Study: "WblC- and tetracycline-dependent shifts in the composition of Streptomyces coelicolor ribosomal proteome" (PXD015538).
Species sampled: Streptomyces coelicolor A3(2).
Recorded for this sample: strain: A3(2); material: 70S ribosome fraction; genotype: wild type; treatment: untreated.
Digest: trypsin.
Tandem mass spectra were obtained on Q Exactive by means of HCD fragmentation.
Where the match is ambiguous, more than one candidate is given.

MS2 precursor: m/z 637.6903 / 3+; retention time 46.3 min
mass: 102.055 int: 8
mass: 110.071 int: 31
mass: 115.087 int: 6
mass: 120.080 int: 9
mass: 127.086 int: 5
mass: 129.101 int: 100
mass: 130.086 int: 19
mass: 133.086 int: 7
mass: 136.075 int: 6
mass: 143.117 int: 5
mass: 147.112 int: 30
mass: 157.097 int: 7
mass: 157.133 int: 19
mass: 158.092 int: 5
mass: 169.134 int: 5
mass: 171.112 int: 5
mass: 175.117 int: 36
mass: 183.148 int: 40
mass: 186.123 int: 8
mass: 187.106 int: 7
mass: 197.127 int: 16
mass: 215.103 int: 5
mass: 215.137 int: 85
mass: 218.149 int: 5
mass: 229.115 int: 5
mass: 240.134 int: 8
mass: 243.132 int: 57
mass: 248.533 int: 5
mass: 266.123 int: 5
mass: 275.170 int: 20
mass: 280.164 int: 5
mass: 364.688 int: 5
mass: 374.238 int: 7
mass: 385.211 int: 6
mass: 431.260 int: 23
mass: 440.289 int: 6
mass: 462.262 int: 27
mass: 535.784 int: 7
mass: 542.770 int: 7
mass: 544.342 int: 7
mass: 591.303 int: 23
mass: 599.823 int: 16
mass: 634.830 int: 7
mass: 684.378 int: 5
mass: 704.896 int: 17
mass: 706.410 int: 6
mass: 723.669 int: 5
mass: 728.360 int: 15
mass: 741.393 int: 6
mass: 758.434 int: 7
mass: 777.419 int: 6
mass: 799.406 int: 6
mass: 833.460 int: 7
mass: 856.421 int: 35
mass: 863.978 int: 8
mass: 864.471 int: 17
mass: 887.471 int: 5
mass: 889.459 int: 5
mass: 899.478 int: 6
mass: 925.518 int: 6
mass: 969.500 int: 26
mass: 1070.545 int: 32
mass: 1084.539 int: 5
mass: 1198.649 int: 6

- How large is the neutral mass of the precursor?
  Taking the proton mass 1.00728 off the m/z and then multiplying by 3 gives 1910.049 Da.

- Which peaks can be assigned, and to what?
  y1+ +K = 147.112, y2+ +A = 218.149, y3+ +G = 275.170, y4+ +V = 374.238, y5+ +G = 431.260, y6+ +L = 544.342, y8+ +DV = 758.434, y9+ +E = 887.471, y17++ = 863.978, b9+ = 925.518, b12++ +VED = 634.830, y1-H2O+ = 129.101, y1-NH3+ = 130.086, a2+ = 157.133, imm. E = 102.055

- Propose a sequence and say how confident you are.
  LAGGKRVENVEDVLGVGAK
P(correct): 0.99
Probable co-eluting peptide: IELGSPIKTLGAHETSVR (3+), giving y1+ = 175.117, b2+ = 243.132, y4+ = 462.262, y5+ = 591.303, y6+ = 728.360, y7+ = 799.406, y8+ = 856.421, y9+ = 969.500, y11+ = 1198.649